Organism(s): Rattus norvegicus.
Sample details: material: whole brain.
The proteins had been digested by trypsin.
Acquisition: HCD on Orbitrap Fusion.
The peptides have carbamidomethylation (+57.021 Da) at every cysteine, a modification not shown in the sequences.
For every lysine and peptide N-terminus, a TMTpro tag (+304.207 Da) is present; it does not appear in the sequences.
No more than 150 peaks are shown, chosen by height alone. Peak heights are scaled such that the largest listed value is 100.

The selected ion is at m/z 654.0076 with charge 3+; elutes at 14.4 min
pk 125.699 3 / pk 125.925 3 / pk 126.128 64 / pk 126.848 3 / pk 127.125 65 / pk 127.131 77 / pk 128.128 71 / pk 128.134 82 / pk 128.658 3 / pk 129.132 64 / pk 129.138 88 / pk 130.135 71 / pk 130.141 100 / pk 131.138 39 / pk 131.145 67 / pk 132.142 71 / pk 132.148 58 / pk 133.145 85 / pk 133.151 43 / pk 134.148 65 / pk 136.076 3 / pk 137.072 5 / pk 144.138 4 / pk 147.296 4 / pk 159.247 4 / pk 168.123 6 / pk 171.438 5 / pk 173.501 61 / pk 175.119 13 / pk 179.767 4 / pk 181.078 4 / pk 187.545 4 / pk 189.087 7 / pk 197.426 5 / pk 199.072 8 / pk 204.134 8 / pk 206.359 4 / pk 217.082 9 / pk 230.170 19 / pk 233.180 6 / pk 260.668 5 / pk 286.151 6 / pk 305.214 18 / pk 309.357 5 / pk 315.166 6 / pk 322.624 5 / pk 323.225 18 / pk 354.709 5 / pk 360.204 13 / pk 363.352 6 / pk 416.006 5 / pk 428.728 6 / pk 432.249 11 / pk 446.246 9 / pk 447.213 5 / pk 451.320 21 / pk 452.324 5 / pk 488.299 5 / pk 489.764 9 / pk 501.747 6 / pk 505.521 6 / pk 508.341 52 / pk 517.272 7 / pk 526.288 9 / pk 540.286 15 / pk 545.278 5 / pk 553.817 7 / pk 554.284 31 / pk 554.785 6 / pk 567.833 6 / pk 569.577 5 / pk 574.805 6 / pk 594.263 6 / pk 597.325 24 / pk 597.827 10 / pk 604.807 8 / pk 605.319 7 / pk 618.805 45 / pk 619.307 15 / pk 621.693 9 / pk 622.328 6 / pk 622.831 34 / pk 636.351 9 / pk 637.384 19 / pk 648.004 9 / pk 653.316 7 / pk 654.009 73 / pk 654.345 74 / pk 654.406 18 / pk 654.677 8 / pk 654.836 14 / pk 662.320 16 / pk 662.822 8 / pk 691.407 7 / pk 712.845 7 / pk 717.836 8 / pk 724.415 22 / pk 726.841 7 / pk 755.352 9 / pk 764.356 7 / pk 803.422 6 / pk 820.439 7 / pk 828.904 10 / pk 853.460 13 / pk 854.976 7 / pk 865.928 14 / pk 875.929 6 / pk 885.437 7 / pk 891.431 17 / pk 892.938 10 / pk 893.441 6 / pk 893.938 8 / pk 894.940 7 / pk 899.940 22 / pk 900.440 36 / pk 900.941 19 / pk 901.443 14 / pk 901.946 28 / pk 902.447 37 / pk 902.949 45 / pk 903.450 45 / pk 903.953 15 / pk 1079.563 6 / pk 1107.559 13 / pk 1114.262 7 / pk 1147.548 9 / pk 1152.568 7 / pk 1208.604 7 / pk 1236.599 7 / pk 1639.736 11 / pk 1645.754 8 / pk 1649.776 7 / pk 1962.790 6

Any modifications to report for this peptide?
No reportable modification.

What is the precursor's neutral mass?
1959.001 Da; that is (m/z − 1.00728) times 3.

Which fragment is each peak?
126.128 tag reporter
127.125 tag reporter
127.131 tag reporter
128.128 tag reporter
128.134 tag reporter
129.132 tag reporter
129.138 tag reporter
130.135 tag reporter
130.141 tag reporter
131.138 tag reporter
131.145 tag reporter
132.142 tag reporter
132.148 tag reporter
133.145 tag reporter
133.151 tag reporter
134.148 tag reporter
305.214 intact tag
360.204 b3 2+
446.246 b5 2+
451.320 y1
452.324 y1 isotope
489.764 b6 2+
508.341 y2
545.278 b7-H2O 2+
554.284 b7 2+
554.785 b7 2+ isotope
618.805 b8 2+
619.307 b8 2+ isotope
637.384 y3
648.004 parent-H2O 3+
654.009 parent 3+
654.345 parent 3+ isotope
654.677 parent 3+ 2nd isotope
662.320 b9 2+
662.822 b9 2+ isotope
691.407 a3
717.836 b10-H2O 2+
724.415 y4
726.841 b10 2+
755.352 b11 2+
803.422 b4-NH3
853.460 y5
1079.563 a7
1107.559 b7
1208.604 a8
1236.599 b8

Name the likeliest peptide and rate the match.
{"REETASEESEGK": "99%"}

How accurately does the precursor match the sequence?
Compared with the calculated m/z (654.0087), the error amounts to -1.7 ppm.

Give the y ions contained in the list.
y1, y2, y3, y4 and y5.